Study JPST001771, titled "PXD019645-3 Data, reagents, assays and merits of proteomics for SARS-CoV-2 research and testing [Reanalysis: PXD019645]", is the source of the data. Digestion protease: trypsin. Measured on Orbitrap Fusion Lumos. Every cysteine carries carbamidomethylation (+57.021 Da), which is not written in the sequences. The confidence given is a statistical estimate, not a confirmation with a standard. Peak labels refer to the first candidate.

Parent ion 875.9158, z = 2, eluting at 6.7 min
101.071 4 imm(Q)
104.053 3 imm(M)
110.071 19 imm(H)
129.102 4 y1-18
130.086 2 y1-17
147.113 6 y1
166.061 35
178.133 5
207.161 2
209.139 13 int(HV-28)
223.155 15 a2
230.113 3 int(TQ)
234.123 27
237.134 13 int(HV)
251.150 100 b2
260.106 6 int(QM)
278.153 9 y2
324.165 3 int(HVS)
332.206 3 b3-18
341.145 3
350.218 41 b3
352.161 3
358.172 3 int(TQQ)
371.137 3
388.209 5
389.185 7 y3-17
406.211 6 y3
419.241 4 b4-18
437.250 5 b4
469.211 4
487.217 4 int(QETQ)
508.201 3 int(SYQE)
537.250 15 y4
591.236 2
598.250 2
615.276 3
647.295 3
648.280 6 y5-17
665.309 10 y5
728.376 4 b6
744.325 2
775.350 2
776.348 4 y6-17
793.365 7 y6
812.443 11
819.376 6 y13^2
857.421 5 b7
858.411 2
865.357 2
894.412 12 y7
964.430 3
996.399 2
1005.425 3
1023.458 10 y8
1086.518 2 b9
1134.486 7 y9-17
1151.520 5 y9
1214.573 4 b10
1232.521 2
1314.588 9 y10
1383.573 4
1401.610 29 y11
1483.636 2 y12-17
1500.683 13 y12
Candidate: IHVSYQETQQMQMK
Confidence in the match: 0.99
Other candidates: n/a
PTMs: none
Theoretical neutral mass: 1749.8178 Da
Precursor mass error: -0.4 ppm
Residues the ladder does not order: none